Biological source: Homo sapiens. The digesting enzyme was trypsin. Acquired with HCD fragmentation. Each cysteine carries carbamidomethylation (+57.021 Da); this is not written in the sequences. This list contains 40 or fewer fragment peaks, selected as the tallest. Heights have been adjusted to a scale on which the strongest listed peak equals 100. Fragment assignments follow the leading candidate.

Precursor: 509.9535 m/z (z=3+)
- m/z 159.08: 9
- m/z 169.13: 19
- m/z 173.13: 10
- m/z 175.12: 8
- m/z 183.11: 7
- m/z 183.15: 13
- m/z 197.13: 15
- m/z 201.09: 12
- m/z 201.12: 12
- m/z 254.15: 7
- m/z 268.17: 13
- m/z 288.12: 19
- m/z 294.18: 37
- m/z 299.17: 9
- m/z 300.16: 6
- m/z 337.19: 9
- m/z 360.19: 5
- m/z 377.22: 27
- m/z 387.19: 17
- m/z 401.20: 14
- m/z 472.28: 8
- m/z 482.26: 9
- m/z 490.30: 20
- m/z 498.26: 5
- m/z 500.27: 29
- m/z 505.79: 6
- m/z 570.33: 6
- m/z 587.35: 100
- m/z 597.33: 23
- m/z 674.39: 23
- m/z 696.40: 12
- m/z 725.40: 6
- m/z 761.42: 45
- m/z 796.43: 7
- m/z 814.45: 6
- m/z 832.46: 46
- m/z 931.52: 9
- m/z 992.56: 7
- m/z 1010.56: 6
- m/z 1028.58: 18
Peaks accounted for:
159.08 int(SA)
169.13 int(VP-28)
173.13 a2
175.12 y1
183.11 b2-18
197.13 int(VP)
201.09 int(AE)
201.12 b2
254.15 b3-18
268.17 int(PVA)
288.12 int(SAE)
294.18 y5(2+)
300.16 int(AEV)
360.19 y3-17
377.22 y3
387.19 int(SAEV)
401.20 b4
472.28 a5
482.26 b5-18
490.30 y4
500.27 b5
505.79 y10-18(2+)
570.33 y5-17
587.35 y5
597.33 b6
674.39 y6
696.40 b7
761.42 y7
814.45 y8-18
832.46 y8
931.52 y9
1010.56 y10-18
1028.58 y10
Best hit: LSAEVPVASSPITTR (99%)
Calculated mass: 1526.8304 Da
Error: +5.4 ppm
Intensity explained: 91%
Cleavages seen: 11 of 14
Source protein: Cell division cycle protein 20 homolog B (CDC20B, Q86Y33)
Location: 62-76
Organism: Homo sapiens
Observed mass: 1526.839 Da
Order not shown by the fragments: L1-S2, A3-E4